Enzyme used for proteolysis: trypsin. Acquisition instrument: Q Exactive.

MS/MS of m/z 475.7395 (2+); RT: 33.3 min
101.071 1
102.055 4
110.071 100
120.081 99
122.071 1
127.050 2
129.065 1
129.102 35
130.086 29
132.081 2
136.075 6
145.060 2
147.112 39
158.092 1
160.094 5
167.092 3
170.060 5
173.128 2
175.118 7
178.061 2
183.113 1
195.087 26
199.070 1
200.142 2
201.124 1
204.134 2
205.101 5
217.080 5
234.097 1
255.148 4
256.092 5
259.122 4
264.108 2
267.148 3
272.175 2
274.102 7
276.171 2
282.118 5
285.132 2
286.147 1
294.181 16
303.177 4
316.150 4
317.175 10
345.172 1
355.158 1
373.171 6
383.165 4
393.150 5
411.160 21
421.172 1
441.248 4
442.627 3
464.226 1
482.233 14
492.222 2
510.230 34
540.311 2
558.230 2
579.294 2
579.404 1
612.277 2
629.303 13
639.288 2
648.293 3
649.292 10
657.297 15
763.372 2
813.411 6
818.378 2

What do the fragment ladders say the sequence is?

In neutral form, the 2+ precursor at m/z 475.7395 has a mass of 949.464 Da.

y ladder, starting at 19.018 for water plus a proton, read from the C-terminus:
y1 147.112: +128.094 = K
y2 294.181: +147.069 = F
y3 441.248: +147.067 = F
y4 540.311: +99.063 = V
y? 813.411: +273.100 = a gap that may be C(+57.02) + L/I, or S + W (this step gives no order)
From the final y ion to the whole peptide (MH+): 137.06 = H

b-ion ladder, read starting at the N-terminus, from a single proton (1.007):
b2 195.087: +194.080 = a gap that may be G + H (this step gives no order)
b3 282.118: +87.031 = S
b4 411.160: +129.042 = E
b5 510.230: +99.070 = V
b6 657.297: +147.067 = F
From the end of the b ladder to the whole peptide (MH+, less water): 275.16 = a gap that may be F + K (this step gives no order)

Across the two ladders, b 195.087 to the complement of y 813.411: 57.02 = G

Peptide matched to the spectrum: HGSEVFFK, computed mass 949.466 Da.

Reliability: firm, 99%
Identified fragments:
imm(H) 110.071
imm(F) 120.081
y1 147.112
y1-H2O 129.102
b5 510.230
y1-NH3 130.086
b2 195.087
b4 411.160
y2 294.181
b6 657.297
a5 482.233
a6 629.303
internal-GSE 274.102
y7 813.411
internal-GSEV 373.171
internal-GSE-H2O 256.092
b3 282.118
b4-H2O 393.150
internal-SE 217.080
y3 441.248
a4 383.165
internal-SEV 316.150
imm(E) 102.055
a2 167.092
b5-H2O 492.222
y4 540.311
b6-H2O 639.288
internal-GS 145.060
b3-H2O 264.108
y2-H2O 276.171
internal-GS-H2O 127.050
internal-SE-H2O 199.070